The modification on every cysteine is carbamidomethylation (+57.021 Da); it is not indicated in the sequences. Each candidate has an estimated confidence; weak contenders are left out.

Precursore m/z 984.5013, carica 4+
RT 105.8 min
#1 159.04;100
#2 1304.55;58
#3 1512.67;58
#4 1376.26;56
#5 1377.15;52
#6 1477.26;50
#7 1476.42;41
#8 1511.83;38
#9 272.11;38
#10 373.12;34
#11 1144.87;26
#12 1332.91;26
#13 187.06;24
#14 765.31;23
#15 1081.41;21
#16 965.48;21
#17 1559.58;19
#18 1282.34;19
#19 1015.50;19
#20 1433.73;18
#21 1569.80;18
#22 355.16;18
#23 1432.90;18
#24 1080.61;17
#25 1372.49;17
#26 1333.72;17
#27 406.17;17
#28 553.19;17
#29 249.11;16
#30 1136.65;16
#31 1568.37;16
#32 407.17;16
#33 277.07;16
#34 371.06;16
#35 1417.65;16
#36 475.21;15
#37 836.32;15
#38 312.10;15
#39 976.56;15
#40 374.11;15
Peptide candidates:
* SVWIGGSILASLSTFQQMWITKQEYDEAGPSIVHR: secure, 99%
PTMs: none
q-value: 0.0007
Source protein: Actin, alpha skeletal muscle (ACTA1, P68133)
Residues: 340-374
Observed mass: 3933.976 Da
Peptide ends: one end was not made by the enzyme
Order taken from the database: S1-V2, I4-G5, G6-I8, T14-M18, W19-Q23, E24-D26, G29-V33, H34-R35
What each peak is: 159.04 (imm. W), 187.06 (b2), 272.11 (b5^2), 312.10 (y2), 355.16 (b3-18 or y6^2), 373.12 (b3), 765.31 (y7), 836.32 (y8), 965.48 (y9), 1015.50 (y17^2), 1080.61 (y10 or y18^2), 1282.34 (b23^2 or y21^2), 1332.91 (y22^2), 1372.49 (y12), 1376.26 (y23^2), 1432.90 (y24^2), 1476.42 (y25^2), 1511.83 (y26^2), 1568.37 (y27^2)

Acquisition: The origin of the sample is Homo sapiens. The sample: material: skeletal muscle biopsy; clinical group: healthy (no neuromuscular disorder); extract: whole tissue protein lysate, tryptic digest. The protease used was trypsin. Instrument: Orbitrap Fusion Lumos; fragmentation: HCD. Fragment tolerance: 0.5 m/z.